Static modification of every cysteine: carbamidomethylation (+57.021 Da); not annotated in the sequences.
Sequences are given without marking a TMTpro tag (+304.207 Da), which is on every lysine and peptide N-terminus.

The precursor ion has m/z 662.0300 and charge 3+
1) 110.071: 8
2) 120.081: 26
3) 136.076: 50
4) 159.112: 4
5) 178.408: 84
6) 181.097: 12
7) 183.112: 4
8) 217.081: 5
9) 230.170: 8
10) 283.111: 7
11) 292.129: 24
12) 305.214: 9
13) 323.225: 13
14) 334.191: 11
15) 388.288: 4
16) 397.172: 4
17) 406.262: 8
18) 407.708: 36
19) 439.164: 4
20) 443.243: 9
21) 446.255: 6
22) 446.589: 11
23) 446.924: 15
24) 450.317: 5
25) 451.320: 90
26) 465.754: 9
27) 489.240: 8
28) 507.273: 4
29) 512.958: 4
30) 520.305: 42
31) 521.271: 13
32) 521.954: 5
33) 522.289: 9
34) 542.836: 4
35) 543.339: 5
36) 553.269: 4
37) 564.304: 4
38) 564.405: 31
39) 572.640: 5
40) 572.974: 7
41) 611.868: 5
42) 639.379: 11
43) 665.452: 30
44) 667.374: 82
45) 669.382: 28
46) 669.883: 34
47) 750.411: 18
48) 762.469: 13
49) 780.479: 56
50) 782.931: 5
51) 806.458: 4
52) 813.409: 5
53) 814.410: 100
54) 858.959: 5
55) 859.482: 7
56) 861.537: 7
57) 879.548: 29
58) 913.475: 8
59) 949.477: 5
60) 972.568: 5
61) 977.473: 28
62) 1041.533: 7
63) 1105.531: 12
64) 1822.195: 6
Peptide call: TNFM[Oxidation]YQVDTLK
Reliability: firm
Modifications: oxidation on M4; Formula: C77[13C]14H144N16[15N]4O26S; Precursor error: +2.5 ppm; Share of listed intensity explained: 62%; Bond coverage: 10 of 10; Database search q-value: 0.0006; Protein's organism: Homo sapiens
Interpreted peaks: 120.081 (immonium F), 136.076 (immonium Y), 217.081 (internal DT), 292.129 (internal YQ), 305.214 (cleaved tag), 406.262 (b1), 439.164 (internal M[Oxidation]YQ), 451.320 (y1), 520.305 (b2), 564.405 (y2), 639.379 (a3), 665.452 (y3), 667.374 (b3), 750.411 (b4-CH4SO), 762.469 (y4-H2O), 780.479 (y4), 814.410 (b4), 861.537 (y5-H2O), 879.548 (y5), 913.475 (b5-CH4SO), 949.477 (a5), 977.473 (b5), 1041.533 (b6-CH4SO), 1105.531 (b6)

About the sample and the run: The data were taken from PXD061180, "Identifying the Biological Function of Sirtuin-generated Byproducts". The sample was taken from Homo sapiens. The sample: strain: HCT116; material: cell lysate; extract: soluble fraction after 48-58 °C heat gradient; multiplexed treatments: water control, O-acetyl-ADP-ribose, ADP-ribose, nicotinamide, NAD, AMP (1 mM each). The enzyme used for digestion was trypsin. Tandem mass spectra were obtained on Orbitrap Fusion Lumos by means of HCD fragmentation.